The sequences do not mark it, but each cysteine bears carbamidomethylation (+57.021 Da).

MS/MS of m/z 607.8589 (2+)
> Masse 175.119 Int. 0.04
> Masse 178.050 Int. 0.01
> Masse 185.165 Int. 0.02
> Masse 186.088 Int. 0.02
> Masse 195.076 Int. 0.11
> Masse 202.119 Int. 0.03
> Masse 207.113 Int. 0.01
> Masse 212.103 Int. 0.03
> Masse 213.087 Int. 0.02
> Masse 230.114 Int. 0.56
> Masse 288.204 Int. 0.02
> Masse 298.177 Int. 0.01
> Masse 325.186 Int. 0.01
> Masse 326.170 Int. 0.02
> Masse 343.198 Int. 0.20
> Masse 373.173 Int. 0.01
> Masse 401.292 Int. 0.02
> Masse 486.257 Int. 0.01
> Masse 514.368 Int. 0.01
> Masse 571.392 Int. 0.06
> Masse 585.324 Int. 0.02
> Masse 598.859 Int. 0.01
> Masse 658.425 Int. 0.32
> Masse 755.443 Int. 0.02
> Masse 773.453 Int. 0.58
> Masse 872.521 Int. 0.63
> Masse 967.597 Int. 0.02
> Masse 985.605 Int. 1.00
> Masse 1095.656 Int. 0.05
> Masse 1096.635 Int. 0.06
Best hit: TQLVDSGLILR
Probability correct: 99%
Mods: none; Chemical formula: C53H95N15O17; Share of listed intensity explained: 95%; Bonds covered: 9 of 10; Observed mass: 1213.703 Da; Stretches of unproven order: T1-Q2
Assigned peaks:
m/z 175.119: y1
m/z 202.119: a2
m/z 212.103: b2-H2O
m/z 213.087: b2-NH3
m/z 230.114: b2
m/z 288.204: y2
m/z 325.186: b3-H2O
m/z 326.170: b3-NH3
m/z 343.198: b3
m/z 373.173: DSGL internal
m/z 401.292: y3
m/z 514.368: y4
m/z 571.392: y5
m/z 598.859: prec-H2O++
m/z 658.425: y6
m/z 755.443: y7-H2O
m/z 773.453: y7
m/z 872.521: y8
m/z 967.597: y9-H2O
m/z 985.605: y9
m/z 1095.656: y10-H2O
m/z 1096.635: y10-NH3

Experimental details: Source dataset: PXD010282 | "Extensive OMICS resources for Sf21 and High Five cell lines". Species in the dataset: Spodoptera frugiperda and Trichoplusia ni. Recorded for this sample: strain: High Five; material: cells; extract: tryptic peptides, high pH reversed-phase prefractionated; method: MaxQuant Andromeda peak list, HCD FTMS. Protein cleavage by trypsin. The peak lists were processed by MaxQuant, which moves fragments of known charge to their 1+ m/z.